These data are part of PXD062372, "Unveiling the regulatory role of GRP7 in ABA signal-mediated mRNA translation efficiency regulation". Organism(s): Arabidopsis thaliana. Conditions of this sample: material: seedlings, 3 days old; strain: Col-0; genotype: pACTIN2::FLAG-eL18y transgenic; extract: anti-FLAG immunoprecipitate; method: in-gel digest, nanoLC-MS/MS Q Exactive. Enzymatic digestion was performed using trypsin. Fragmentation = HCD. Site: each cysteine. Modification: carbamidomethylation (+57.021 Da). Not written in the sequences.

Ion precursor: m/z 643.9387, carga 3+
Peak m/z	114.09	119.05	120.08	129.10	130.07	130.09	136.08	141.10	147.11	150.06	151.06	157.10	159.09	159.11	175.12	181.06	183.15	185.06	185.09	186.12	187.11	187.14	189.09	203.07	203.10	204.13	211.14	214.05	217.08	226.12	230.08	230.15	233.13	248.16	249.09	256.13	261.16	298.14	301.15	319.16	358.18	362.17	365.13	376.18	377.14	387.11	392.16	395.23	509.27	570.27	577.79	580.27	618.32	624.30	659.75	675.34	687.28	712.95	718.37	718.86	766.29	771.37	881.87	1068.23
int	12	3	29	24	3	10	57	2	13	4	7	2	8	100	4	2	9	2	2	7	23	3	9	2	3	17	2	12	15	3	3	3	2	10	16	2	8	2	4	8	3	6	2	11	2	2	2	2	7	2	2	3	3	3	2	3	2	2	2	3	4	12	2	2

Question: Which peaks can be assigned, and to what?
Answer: y1 147.11 | y2 248.16 | y3 395.23 | y4 509.27 | y5 624.30 | y6 771.37 | b2 249.09 | b3 362.17 | b7 766.29 | y1-H2O 129.10 | y1-NH3 130.09 | y2-H2O 230.15 | b2-CH4SO 185.09 | FDN internal 377.14 | immonium F 120.08 | immonium Y 136.08

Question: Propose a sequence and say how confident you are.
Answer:
1. TM(ox)ISDSDYTEFDNFTK (confident)

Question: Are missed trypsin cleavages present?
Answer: None present.